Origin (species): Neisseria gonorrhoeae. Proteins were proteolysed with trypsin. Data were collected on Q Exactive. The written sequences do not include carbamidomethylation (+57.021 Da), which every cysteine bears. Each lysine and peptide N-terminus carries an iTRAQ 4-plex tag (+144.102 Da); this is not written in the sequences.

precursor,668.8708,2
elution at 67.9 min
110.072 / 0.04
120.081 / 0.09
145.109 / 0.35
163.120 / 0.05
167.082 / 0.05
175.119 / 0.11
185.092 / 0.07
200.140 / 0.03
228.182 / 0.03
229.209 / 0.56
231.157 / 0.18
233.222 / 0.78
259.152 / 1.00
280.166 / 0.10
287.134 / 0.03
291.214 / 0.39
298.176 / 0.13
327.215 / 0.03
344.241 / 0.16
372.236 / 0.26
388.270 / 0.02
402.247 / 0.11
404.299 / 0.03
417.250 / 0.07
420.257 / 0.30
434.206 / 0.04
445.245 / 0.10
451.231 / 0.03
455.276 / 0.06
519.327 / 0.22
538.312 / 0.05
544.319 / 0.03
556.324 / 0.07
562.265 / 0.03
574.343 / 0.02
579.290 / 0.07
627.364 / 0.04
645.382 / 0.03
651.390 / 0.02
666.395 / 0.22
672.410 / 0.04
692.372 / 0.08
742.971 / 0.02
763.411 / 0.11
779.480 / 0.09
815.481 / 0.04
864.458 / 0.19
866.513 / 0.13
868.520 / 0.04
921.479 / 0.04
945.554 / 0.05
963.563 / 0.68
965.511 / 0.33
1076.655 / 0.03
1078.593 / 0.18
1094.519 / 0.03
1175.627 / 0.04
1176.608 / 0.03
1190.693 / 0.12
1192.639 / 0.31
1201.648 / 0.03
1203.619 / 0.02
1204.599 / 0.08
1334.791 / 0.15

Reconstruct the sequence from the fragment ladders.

The precursor ion (m/z 668.8708, charge 2+) has a neutral mass of 1335.727 Da.

The y ions, taken from the C-terminus, build up from water plus a proton (19.018):
y1 175.119: +156.101 = R
y3 451.231: +276.112 = a gap that may be E + F (this step gives no order)
y 579.290: +128.059 = a gap that may be Q, or A + G (this step gives no order)
y 692.372: +113.082 = L/I
y 763.411: +71.039 = A
y 864.458: +101.047 = T
y 965.511: +101.053 = T
y 1078.593: +113.082 = L/I
Last y ion to whole peptide (MH+): 258.14 = N with the terminal +144.10

b ladder, read from the N-terminal end, beginning with a proton (1.007):
b1 259.152: +258.145 = N with the terminal +144.10
b2 372.236: +113.084 = L/I
b 815.481: +443.245 = an unread stretch

Between the cleavages of b 815.481 and y 579.290, by the precursor mass: 57.03 = G
Between the cleavages of b 815.481 and y 451.231, by the precursor mass: 71.03 = A

Reading, N- to C-terminus: NLTTALGA<276.112>R (unresolved stretches are given as masses). L = Leu or Ile.

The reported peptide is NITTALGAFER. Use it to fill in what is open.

276.112: FE, 276.111 by calculation
Total: 1335.727 Da calculated, 1335.727 Da from the precursor.

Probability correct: 99%
Fragment annotation:
y1 +R 175.119
y3 +FE 451.231
y5 +GA 579.290
y6 +L 692.372
y7 +A 763.411
y8 +T 864.458
y9 +T 965.511
y10 +I 1078.593
b1 +N 259.152
b2 +I 372.236
b7 815.481
y2-NH3 287.134
y3-NH3 434.206
y5-NH3 562.265
b3-H2O 455.276
b4-H2O 556.324
b5-H2O 627.364
a1 231.157
a2 344.241
imm F 120.081
tag ion 145.109